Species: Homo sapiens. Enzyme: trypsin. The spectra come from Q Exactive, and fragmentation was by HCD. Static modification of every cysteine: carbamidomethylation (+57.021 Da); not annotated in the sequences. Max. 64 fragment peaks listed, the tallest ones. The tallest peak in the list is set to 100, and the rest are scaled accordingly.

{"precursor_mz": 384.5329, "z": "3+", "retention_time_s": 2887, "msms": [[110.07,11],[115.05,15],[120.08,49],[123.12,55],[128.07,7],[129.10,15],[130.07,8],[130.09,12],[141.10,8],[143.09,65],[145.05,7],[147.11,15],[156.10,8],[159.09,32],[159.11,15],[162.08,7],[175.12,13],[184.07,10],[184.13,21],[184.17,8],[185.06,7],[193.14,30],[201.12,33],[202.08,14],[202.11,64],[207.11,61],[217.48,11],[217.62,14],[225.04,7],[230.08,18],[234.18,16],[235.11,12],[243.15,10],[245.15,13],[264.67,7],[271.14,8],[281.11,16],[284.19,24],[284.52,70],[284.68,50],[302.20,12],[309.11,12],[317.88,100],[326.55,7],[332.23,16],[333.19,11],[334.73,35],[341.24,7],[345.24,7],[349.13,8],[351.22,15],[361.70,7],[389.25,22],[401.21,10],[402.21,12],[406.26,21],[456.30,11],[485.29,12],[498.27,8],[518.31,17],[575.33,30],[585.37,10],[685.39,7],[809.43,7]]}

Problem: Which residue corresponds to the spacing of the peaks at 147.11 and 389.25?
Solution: For a gap of 242.14, the match is lysine (K) with a diglycine remnant of ubiquitin, with residue mass 242.14.

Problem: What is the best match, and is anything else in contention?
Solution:
1. NDISFWK(+114.04)K	confident, 99%

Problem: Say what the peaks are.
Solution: 120.08: immonium F; 129.10: y1-H2O; 130.09: y1-NH3; 147.11: y1; 159.09: immonium W; 202.08: a2; 230.08: b2; 361.70: y4++; 389.25: y2; 575.33: y3; 809.43: y5

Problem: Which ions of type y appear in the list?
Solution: y1, y2, y3, y4 and y5.

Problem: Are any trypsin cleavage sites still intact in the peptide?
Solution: None.